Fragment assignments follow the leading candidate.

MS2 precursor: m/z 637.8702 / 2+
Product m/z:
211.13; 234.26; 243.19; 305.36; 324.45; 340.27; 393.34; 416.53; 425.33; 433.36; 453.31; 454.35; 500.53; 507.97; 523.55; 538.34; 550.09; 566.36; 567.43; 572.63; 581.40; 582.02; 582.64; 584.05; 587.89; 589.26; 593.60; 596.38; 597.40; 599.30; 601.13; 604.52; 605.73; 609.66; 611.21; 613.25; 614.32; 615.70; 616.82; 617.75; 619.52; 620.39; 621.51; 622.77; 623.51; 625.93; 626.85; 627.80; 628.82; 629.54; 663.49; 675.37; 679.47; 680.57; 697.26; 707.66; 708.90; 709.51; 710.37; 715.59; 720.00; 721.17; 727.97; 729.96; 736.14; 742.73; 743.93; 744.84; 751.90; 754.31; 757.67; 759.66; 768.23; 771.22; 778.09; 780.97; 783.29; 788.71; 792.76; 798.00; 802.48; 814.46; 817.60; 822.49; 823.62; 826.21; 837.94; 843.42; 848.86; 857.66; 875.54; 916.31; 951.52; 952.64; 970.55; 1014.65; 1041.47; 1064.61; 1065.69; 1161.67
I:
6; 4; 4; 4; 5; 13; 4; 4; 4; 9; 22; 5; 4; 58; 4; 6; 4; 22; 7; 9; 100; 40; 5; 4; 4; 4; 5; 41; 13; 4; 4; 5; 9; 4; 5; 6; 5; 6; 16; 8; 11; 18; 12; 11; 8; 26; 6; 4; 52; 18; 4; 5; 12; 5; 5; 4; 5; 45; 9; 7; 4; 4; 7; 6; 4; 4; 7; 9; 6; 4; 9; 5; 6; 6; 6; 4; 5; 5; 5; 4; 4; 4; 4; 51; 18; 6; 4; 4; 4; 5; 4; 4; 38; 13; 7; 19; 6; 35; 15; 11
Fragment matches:
234.26 → y(2) +SK
433.36 → y(4) +QA
596.38 → y(5) +Y
709.51 → y(6) +I
822.49 → y(7) +I
951.52 → y(8) +E
1064.61 → y(9) +L
1161.67 → y(10) +P
581.40 → y(10)^2
211.13 → b(2) +IP
453.31 → b(4) +LE
566.36 → b(5) +I
679.47 → b(6) +I
970.55 → b(8) +YQ
425.33 → a(4)
538.34 → a(5)
628.82 → precursor-H2O^2
454.35 → b(4)+i
567.43 → b(5)+i
597.40 → y(5)+i
680.57 → b(6)+i
710.37 → y(6)+i
823.62 → y(7)+i
952.64 → y(8)+i
1065.69 → y(9)+i
Ranked matches:
1. IPLEIIYQASK (confidence 0.99)
Modified residues: none; Precursor mass error: -1.8 ppm; From protein: Contactin (A0A8W8NK61); Position in protein: 416-426; Measured neutral mass: 1273.726 Da; Residues the ladder does not order: S10-K11

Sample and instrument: In terms of species, the sample is from Magallana gigas. Sample details: material: gill mitochondria. Proteins were proteolysed with trypsin. Fragmentation: CID. Expect fragment mass errors of up to 0.5 m/z.